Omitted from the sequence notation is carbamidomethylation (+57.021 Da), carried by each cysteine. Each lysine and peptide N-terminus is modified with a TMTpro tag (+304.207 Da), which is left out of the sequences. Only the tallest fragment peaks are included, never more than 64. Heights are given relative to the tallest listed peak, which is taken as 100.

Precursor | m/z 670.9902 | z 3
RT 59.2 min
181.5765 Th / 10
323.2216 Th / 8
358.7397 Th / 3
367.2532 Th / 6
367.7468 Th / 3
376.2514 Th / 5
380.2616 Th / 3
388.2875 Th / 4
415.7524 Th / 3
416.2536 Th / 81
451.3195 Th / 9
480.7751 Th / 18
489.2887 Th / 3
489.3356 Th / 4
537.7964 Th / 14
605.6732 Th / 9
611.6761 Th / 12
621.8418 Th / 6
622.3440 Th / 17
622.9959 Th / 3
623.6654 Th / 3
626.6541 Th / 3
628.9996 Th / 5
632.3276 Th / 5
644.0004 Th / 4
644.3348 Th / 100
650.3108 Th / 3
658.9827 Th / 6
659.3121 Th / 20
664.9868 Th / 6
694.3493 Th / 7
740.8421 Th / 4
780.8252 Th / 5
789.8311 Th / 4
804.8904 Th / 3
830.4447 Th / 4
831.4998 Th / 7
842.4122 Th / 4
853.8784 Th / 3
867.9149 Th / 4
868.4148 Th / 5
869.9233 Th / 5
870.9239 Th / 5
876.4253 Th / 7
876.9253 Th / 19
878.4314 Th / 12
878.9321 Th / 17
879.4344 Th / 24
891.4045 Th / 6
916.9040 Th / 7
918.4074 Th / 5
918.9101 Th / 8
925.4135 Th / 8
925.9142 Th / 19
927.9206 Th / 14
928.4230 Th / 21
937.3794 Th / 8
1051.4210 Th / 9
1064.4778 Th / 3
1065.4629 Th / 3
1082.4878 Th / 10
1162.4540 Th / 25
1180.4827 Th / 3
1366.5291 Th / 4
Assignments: 323.2216 (b3++); 358.7397 (b4++); 376.2514 (b1); 416.2536 (b5++); 451.3195 (y1); 480.7751 (b6++); 489.3356 (b2); 537.7964 (b7++); 650.3108 (b8-H2O++); 659.3121 (b8++); 664.9868 (precursor-H2O+++); 694.3493 (y2); 780.8252 (b9++); 831.4998 (b5); 937.3794 (y3); 1051.4210 (y4); 1162.4540 (y5-H2O); 1366.5291 (y7)
Peptide call: ALRADENY[Phospho]Y[Phospho]K
Confidence: 99%
Competing matches: none close
Modified residues: phosphorylation on Y8 and phosphorylation on Y9
Monoisotopic mass: 2009.9510 Da
Error: -1.1 ppm
Intensity explained: 36%
Cleavages seen: 9 of 9
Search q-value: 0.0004
Source protein: Tyrosine-protein kinase SYK (Syk, P48025)
Location: 512-521
Organism: Mus musculus
Neutral mass: 2009.949 Da
Order not shown by the fragments: none

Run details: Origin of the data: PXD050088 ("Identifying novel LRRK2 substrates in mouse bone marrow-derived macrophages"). Origin (species): Mus musculus. Proteolytic enzyme: trypsin. The measurements used Orbitrap Eclipse as the mass spectrometer and CID for fragmentation.